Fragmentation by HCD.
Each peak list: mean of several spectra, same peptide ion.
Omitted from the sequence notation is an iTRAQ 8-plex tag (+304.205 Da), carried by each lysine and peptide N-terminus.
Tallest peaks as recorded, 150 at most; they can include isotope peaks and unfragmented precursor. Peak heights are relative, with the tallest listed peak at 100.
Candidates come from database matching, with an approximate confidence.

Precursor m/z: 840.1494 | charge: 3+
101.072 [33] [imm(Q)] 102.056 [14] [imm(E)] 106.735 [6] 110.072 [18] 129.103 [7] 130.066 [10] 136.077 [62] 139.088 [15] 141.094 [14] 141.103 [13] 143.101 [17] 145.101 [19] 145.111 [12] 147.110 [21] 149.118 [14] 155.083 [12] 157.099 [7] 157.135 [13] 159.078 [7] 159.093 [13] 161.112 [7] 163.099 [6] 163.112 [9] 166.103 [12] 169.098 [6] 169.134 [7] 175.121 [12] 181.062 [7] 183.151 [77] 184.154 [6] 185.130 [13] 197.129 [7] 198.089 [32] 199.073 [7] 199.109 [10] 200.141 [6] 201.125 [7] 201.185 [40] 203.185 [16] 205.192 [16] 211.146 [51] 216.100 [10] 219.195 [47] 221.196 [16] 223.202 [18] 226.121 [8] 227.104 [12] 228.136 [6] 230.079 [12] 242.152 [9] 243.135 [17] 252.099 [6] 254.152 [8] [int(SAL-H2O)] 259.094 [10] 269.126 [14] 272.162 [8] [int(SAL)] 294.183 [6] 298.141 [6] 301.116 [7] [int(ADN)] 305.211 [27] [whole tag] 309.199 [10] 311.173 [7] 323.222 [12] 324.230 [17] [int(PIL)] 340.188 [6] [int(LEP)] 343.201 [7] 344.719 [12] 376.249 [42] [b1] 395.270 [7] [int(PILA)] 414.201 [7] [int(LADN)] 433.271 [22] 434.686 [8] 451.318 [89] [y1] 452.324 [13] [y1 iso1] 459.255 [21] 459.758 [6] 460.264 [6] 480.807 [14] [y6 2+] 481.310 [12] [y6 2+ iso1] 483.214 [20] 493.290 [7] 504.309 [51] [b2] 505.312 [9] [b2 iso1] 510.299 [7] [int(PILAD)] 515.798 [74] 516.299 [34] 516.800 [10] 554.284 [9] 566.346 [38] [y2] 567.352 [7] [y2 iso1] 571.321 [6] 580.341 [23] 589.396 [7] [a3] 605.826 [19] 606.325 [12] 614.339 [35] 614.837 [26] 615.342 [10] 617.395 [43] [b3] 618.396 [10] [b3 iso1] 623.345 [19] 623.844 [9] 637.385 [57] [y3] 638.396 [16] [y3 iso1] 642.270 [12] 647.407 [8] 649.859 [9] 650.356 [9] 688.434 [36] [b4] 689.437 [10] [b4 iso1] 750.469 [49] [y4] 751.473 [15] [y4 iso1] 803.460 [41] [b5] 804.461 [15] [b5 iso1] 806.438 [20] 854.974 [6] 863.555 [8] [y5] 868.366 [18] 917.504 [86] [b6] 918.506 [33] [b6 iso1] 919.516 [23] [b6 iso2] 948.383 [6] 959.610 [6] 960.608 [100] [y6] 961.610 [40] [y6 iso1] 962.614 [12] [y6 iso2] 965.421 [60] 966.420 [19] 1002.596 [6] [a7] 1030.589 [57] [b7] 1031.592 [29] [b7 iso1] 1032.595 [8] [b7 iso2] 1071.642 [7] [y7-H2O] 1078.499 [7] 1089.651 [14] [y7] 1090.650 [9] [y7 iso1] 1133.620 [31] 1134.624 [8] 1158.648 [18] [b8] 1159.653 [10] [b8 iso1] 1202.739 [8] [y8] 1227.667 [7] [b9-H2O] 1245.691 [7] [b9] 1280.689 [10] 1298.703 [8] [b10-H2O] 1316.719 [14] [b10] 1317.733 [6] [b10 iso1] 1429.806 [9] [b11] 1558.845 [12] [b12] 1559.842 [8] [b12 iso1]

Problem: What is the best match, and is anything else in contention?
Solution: AQLADNLQSALEPILADK
Confidence: 99%

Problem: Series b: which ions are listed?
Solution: b1, b2, b3, b4, b5, b6, b7, b8, b9, b10, b11 and b12.

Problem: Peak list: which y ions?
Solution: y1, y2, y3, y4, y5, y6, y7 and y8.